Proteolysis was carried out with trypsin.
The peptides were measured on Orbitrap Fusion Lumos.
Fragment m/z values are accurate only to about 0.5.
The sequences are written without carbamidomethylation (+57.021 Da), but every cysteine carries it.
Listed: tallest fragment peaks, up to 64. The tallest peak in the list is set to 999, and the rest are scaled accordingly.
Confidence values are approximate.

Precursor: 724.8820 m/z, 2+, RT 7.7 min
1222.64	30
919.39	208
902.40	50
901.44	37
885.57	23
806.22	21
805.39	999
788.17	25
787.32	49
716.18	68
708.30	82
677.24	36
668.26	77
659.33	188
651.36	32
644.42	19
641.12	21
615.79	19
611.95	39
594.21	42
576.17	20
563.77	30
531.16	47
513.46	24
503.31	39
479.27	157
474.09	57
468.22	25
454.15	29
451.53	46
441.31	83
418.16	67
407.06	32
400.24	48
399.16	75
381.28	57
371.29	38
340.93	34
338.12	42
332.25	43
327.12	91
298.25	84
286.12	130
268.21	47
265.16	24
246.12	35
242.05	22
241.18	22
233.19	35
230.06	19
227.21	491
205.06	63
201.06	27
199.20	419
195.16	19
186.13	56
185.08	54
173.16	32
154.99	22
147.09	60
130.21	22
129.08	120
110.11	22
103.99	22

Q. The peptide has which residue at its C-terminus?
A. Lysine (K).

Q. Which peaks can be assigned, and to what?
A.
imm(M)	103.99
y1-H2O	129.08
y1	147.09
a2	199.20
b2	227.21
b3	298.25
y3	332.25
a4	371.29
b4-H2O	381.28
b4	399.16
y4	479.27
y5	594.21
y12++	611.95
b6	644.42
y6	651.36
y13-H2O++	659.33
y7	708.30
y8-H2O	787.32
y8-H2O isotope	788.17
y8	805.39
y8 isotope	806.22
y9-H2O	901.44
y9-NH3	902.40
y9	919.39
y12	1222.64

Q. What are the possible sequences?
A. ILATMNPGGDFGKK
Posterior probability: 99%

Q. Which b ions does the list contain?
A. b2, b3, b4 and b6.